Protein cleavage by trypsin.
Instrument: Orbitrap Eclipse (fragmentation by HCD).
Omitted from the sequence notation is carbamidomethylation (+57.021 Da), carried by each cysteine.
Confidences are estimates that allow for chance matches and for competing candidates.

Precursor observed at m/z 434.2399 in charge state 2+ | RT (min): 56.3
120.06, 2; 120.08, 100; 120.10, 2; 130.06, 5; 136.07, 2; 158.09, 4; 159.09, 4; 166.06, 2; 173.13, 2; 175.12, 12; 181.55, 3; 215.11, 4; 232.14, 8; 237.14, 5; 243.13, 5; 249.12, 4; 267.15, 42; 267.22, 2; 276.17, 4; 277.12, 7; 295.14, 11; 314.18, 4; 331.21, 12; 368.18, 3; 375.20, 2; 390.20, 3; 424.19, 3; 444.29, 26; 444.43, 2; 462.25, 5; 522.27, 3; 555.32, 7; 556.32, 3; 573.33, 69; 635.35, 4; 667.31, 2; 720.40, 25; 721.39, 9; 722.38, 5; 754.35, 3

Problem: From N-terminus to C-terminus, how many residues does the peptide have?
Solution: A total of 7 residues.

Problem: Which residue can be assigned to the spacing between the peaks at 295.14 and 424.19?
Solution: Gap of 129.05 observed, consistent with residue mass 129.04 for glutamate (E).

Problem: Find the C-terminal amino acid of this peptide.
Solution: R = arginine.

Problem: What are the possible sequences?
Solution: {"FFELVGR": "99%"}

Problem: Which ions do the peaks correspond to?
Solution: 120.08 -> F immonium; 158.09 -> y1-NH3; 175.12 -> y1; 215.11 -> y2-NH3; 232.14 -> y2; 243.13 -> internal EL; 249.12 -> internal FE-CO; 267.15 -> a2; 277.12 -> internal FE; 295.14 -> b2; 314.18 -> y3-NH3; 331.21 -> y3; 390.20 -> internal FEL; 424.19 -> b3; 444.29 -> y4; 555.32 -> y5-H2O; 573.33 -> y5; 720.40 -> y6

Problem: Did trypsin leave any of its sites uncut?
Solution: Missed sites: 0.

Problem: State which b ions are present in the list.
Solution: b2 and b3.